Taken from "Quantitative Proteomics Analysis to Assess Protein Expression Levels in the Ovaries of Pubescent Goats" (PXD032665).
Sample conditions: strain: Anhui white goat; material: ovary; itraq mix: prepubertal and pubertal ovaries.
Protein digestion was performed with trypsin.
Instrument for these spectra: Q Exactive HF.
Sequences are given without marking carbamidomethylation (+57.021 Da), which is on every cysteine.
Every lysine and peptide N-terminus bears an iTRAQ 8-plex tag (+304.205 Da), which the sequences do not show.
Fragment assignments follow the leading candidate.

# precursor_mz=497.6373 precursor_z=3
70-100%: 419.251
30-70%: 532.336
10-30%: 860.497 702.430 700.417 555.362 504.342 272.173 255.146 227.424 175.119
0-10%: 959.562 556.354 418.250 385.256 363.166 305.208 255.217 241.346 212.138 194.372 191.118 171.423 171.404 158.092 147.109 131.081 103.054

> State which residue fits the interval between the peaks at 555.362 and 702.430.
The separation is 147.068, consistent with phenylalanine (F) at residue mass 147.068.

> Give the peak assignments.
175.119 -> y1, 272.173 -> y2, 385.256 -> y3, 555.362 -> y5, 702.430 -> y6, 860.497 -> y8, 959.562 -> y9, 419.251 -> b1, 532.336 -> b2, 158.092 -> y1-NH3, 255.146 -> y2-NH3, 700.417 -> b4-H2O, 504.342 -> a2, 363.166 -> internal SAFG

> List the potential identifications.
- NIVSAFGIIPR - 0.99

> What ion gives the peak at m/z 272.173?
Ion: y2. m/z: 272.173. Corresponds to the last 2 residues (PR), charge 1+.